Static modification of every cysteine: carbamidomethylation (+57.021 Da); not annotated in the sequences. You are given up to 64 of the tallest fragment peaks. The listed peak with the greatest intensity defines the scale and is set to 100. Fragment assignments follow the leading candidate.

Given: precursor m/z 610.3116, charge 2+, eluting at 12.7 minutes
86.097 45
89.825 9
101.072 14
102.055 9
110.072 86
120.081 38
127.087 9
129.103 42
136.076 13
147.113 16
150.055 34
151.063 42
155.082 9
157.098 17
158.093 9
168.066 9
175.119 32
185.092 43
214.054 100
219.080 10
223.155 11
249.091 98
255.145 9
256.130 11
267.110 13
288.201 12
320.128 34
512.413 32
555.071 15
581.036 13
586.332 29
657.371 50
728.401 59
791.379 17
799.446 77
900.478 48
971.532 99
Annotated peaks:
- 86.097: imm(L/I)
- 127.087: internal GP-CO
- 155.082: internal GP
- 158.093: y(1)-NH3
- 175.119: y(1)
- 185.092: b(2)-CH4SO
- 219.080: internal M[+15.9949]A
- 249.091: b(2)
- 255.145: y(2)-NH3
- 256.130: b(3)-CH4SO
- 320.128: b(3)
- 586.332: y(6)
- 657.371: y(7)
- 728.401: y(8)
- 799.446: y(9)
- 900.478: y(10)
- 971.532: y(11)
Interpretation: TM[+15.9949]ATAAASIGGPR (99%)
PTMs: oxidation on M2; Theoretical neutral mass: 1218.6027 Da; Precursor mass error: +4.9 ppm; Intensity explained: 55%

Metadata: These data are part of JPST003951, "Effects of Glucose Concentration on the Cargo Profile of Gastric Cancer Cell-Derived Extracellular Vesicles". Sample: Mus musculus. Sample conditions: strain: GAN-KP gastric cancer cells; material: extracellular vesicles from conditioned medium. Proteolysis: trypsin. The peptides were measured on Q Exactive.